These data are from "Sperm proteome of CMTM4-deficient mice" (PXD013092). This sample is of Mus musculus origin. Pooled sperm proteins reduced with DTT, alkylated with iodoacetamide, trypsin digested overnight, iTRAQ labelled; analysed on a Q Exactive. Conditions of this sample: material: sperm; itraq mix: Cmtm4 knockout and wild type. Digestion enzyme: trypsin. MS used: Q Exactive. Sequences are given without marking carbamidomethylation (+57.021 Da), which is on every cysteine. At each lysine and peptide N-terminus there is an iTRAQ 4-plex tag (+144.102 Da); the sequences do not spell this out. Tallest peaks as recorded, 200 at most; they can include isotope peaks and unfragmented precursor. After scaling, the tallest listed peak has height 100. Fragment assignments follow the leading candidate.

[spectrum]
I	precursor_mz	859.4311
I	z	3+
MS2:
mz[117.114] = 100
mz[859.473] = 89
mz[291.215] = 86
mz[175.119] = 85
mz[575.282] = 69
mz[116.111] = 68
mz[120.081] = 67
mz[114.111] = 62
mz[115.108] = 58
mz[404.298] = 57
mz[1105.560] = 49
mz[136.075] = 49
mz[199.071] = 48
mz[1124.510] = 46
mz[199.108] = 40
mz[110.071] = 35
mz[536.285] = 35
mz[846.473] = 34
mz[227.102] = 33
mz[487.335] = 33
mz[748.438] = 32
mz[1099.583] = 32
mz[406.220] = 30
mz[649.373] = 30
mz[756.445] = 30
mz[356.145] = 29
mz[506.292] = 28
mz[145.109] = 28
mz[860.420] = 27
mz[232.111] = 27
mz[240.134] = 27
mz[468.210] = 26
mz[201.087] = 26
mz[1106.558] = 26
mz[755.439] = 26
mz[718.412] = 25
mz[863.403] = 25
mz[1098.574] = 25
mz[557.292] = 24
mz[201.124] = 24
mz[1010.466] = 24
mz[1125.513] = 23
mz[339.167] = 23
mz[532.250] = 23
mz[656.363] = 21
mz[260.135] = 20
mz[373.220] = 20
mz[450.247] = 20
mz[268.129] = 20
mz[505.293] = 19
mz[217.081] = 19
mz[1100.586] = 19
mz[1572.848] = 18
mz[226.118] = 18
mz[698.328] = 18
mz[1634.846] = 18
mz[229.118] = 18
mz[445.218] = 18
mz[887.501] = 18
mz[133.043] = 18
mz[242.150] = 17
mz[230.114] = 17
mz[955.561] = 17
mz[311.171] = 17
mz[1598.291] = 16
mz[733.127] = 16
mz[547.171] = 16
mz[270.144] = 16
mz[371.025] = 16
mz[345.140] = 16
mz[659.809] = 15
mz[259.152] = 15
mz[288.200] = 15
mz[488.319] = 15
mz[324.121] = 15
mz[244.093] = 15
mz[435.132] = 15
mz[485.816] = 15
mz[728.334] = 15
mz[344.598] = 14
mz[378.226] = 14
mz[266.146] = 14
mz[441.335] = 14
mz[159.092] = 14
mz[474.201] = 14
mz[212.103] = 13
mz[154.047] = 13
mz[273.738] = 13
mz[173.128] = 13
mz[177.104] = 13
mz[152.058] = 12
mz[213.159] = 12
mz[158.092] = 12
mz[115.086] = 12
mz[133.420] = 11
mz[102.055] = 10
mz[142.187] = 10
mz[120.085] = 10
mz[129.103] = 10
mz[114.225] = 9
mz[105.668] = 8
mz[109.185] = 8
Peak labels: 291.215 y1 | 404.298 y2 | 755.439 y5 | 378.226 y5++ | 955.561 y7 | 445.218 b3 | 532.250 b4 | 863.403 b7 | 1010.466 b8 | 1124.510 b9 | 505.293 y8-NH3++ | 698.328 b6-H2O | 356.145 int PEE | 102.055 Imm-E | 120.081 Imm-F | 136.075 Imm-Y | 145.109 tag ion | 114.111 reporter ion | 115.108 reporter ion | 116.111 reporter ion | 117.114 reporter ion | 1125.513 b9 iso1
Putative peptide: EGNSPSFFNPEEAATVTSYLK (0.90)
Error: +1.1 ppm
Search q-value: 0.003
Protein: Putative helicase MOV-10 (Mov10, P23249)
Protein's organism: Mus musculus
Precursor neutral mass: 2575.271 Da
Stretches of unproven order: E1-N3, P5-F7, P10-A14, T15-V16, T17-Y19